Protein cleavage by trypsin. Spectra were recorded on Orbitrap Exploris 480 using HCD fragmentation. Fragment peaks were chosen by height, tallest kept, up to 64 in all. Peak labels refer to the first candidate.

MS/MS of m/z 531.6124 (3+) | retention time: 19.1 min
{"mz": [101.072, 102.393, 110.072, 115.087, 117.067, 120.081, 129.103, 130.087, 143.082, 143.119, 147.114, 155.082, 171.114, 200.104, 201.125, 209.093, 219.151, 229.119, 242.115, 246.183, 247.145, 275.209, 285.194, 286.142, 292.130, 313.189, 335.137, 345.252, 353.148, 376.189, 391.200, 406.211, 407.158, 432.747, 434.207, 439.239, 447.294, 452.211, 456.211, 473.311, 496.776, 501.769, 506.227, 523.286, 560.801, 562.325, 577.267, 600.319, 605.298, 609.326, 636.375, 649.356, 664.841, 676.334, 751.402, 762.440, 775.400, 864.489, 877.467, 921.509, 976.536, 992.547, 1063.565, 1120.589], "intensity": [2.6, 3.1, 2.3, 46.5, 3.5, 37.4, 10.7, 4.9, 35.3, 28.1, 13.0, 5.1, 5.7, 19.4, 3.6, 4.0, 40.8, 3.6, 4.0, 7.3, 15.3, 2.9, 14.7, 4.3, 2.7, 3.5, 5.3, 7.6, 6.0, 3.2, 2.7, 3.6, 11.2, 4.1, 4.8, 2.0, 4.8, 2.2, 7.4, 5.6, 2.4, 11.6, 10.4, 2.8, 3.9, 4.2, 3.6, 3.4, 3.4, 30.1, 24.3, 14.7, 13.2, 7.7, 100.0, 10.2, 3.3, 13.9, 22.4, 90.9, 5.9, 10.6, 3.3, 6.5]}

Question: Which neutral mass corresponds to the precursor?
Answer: 1591.815 Da, which is the difference m/z − 1.00728 multiplied by 3.

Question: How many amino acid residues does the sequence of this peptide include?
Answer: 15 residues.

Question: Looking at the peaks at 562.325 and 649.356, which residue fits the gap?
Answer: Observed 87.031, residue mass 87.032, matched to serine (S).

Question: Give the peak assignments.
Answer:
147.114 → y1
275.209 → y2
447.294 → y4
562.325 → y5
649.356 → y6
762.440 → y7
877.467 → y8
439.239 → y8(2+)
976.536 → y9
1063.565 → y10
1120.589 → y11
560.801 → y11(2+)
609.326 → y12(2+)
247.145 → b2
376.189 → b3
129.103 → y1-H2O
130.087 → y1-NH3
523.286 → y10-H2O(2+)
600.319 → y12-H2O(2+)
664.841 → y13-H2O(2+)
219.151 → a2
242.115 → internal-PGS
456.211 → internal-PGSVD
120.081 → imm(F)

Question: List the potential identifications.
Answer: FVEPGSVDLSDTAKK
Estimated probability: 99%
Lower-ranked matches: none
Probable second peptide in the scan: AAGIDYQVVK/2 at m/z 532.30, with b2 143.082, b3 200.104, y2 246.183, b4 313.189, y3 345.252, y4 473.311, y5 636.375, y6 751.402, y7 864.489, y8 921.509, y9 992.547